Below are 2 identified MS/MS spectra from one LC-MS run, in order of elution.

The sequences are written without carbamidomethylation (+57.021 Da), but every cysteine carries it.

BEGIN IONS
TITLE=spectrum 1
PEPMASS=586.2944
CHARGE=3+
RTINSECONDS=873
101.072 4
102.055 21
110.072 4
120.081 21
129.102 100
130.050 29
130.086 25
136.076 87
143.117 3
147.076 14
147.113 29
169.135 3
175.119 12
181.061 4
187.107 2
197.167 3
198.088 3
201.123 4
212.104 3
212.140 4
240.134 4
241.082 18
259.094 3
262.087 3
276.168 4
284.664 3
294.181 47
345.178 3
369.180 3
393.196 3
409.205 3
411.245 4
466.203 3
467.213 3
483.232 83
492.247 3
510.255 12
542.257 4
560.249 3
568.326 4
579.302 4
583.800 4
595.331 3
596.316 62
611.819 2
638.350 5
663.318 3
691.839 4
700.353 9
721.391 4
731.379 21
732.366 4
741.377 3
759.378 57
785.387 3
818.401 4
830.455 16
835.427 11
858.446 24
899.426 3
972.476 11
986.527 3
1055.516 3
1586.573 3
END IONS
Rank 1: RPNDIYVNM(ox)KTDFK, secure
Fragment assignments: 147.113 y1, 294.181 y2, 409.205 y3, 510.255 y4, 638.350 y5, 785.387 y6, 393.196 y6++, 899.426 y7, 483.232 b4, 596.316 b5, 759.378 b6, 858.446 b7, 129.102 y1-H2O, 130.086 y1-NH3, 276.168 y2-H2O, 492.247 y4-H2O, 721.391 y6-CH4SO, 835.427 y7-CH4SO, 466.203 b4-NH3, 731.379 a6, 830.455 a7, 212.104 internal PN, 262.087 internal NM(ox), 345.178 internal KTD, 120.081 imm. F, 136.076 imm. Y

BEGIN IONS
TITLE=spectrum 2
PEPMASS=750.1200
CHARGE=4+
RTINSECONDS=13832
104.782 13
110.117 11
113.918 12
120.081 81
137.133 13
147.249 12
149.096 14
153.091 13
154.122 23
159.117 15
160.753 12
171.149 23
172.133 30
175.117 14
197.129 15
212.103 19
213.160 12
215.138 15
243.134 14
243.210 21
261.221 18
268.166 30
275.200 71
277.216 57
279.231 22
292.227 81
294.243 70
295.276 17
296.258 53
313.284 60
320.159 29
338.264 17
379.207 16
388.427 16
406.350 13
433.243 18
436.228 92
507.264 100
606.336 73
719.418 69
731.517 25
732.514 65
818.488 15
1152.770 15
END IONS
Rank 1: ITAFVPNDGCLNFIEENDEVLVAGFGR picked at isotope +1, probable
Fragment assignments: 175.117 y1, 379.207 y3, 436.228 y4, 507.264 y5, 606.336 y6, 719.418 y7, 818.488 y8, 215.138 b2, 433.243 b4, 197.129 b2-H2O, 268.166 b3-H2O, 320.159 internal TAF, 120.081 imm. F

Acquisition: The sample was obtained from Homo sapiens. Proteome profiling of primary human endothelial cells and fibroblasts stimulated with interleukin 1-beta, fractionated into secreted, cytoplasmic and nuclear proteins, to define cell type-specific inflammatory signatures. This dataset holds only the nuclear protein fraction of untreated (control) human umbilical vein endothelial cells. Conditions of this sample: strain: primary human umbilical vein endothelial cells (HUVEC); material: cells; extract: nuclear protein fraction; treatment: untreated control; method: Q Exactive, data-dependent label-free. Proteins were subjected to digestion with trypsin. The peptide ions were fragmented by HCD.